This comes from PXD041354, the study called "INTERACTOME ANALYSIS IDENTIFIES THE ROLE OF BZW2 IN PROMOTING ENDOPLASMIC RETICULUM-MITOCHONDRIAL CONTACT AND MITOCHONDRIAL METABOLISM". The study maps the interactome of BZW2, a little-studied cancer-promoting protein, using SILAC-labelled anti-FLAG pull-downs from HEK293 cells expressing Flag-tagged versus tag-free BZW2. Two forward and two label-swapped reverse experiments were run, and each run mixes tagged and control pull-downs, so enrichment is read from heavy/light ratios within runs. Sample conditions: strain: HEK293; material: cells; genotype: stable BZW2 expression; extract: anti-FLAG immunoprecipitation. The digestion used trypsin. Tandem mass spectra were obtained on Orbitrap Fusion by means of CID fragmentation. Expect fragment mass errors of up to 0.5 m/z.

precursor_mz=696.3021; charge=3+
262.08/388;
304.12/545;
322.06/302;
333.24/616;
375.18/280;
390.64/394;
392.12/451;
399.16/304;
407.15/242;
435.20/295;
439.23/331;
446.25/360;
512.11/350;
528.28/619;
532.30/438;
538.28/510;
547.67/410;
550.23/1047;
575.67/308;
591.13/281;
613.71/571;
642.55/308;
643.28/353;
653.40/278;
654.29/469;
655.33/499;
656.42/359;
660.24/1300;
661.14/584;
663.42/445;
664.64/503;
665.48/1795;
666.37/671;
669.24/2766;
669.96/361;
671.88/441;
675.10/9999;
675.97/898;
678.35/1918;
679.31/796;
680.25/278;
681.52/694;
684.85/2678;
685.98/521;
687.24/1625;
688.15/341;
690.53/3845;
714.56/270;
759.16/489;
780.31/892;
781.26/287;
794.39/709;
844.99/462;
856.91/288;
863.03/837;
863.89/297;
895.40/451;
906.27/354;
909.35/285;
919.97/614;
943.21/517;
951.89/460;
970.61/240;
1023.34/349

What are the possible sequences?
  M(+15.99)TNHC(+57.02)VFSANEDHETIR(+10.01) - confident, 99%

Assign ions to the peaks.
| m/z | ion |
|---|---|
| 399.16 | y3 |
| 528.28 | y4 |
| 660.24 | b5 |
| 661.14 | b5 iso1 |
| 665.48 | y5 |
| 666.37 | y5 iso1 |
| 690.53 | precursor-H2O³⁺ |
| 759.16 | b6 |
| 780.31 | y6 or b13²⁺ |
| 794.39 | y13²⁺ |
| 863.03 | y14²⁺ |
| 906.27 | b7 |
| 909.35 | y7 |
| 919.97 | y15²⁺ |
| 970.61 | y16²⁺ |
| 1023.34 | y8 |

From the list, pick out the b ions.
b5, b6 and b7.

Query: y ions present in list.
y3, y4, y5, y7, y8, y13, y14, y15 and y16.

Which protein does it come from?
eIF5-mimic protein 1 (BZW2, Q9Y6E2), residues 93 to 109.

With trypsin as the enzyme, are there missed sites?
Zero.